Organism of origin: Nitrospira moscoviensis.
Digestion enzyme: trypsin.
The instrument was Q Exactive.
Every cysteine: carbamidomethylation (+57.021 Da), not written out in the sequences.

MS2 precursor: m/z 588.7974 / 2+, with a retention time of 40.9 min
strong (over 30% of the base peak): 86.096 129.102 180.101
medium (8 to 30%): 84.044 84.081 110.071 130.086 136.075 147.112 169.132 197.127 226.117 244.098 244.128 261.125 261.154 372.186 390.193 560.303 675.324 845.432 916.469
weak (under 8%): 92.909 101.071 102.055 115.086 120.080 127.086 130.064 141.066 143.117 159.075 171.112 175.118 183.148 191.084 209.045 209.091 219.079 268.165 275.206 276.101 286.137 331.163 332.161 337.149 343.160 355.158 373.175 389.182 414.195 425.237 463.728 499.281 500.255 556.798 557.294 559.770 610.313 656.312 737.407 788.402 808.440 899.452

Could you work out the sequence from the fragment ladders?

The precursor m/z of 588.7974 at charge 2+ translates to a neutral mass of 1175.580 Da.

Take water plus a proton (19.018) as the start and read the y series from the C-terminus:
y1 147.112: +128.094 = K
y2 261.154: +114.042 = N
y3 390.193: +129.039 = E
y5 560.303: +170.110 = a gap (could be A + V, or G + L/I, in either order)
y6 675.324: +115.021 = D
y7 788.402: +113.078 = L/I
y8 845.432: +57.030 = G
y9 916.469: +71.037 = A
What remains between the final y ion and the whole peptide (MH+)? 260.12 = a gap (could be L/I + M(+15.99), or P + Y, in either order)

Here is the b series, read from the N-terminus and starting from a proton (1.007):
b2 261.125: +260.118 = a gap (could be L/I + M(+15.99), or P + Y, in either order)
b3 332.161: +71.036 = A
b4 389.182: +57.021 = G

The steps fix (260.118 Da)AGLD(170.110 Da)ENK, where a mass stands for residues that they leave open. L stands for leucine or isoleucine, which have the same mass.

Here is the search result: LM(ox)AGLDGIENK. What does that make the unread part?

260.118 Da is LM(ox), whose residues add up to 260.119.
170.110 Da is GI, whose residues add up to 170.106.
The peptide's calculated mass is 1175.586 Da.

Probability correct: 0.99
Peak labels:
147.11 → y1
261.15 → y2
390.19 → y3
560.30 → y5
675.32 → y6
788.40 → y7
845.43 → y8
916.47 → y9
261.13 → b2
332.16 → b3
389.18 → b4
129.10 → y1-H2O
130.09 → y1-NH3
244.13 → y2-NH3
372.19 → y3-H2O
373.18 → y3-NH3
899.45 → y9-NH3
197.13 → b2-CH4SO
268.17 → b3-CH4SO
610.31 → b7-CH4SO
656.31 → b7-H2O
556.80 → p-CH4SO++
143.12 → GL-CO internal
171.11 → GL internal
191.08 → M(ox)A-CO internal
219.08 → M(ox)A internal
276.10 → M(ox)AG internal
286.14 → GLD internal
343.16 → GLDG internal
414.20 → GIEN internal
84.04 → imm. E-H2O
84.08 → imm. K-NH3
86.10 → imm. L/I
102.06 → imm. E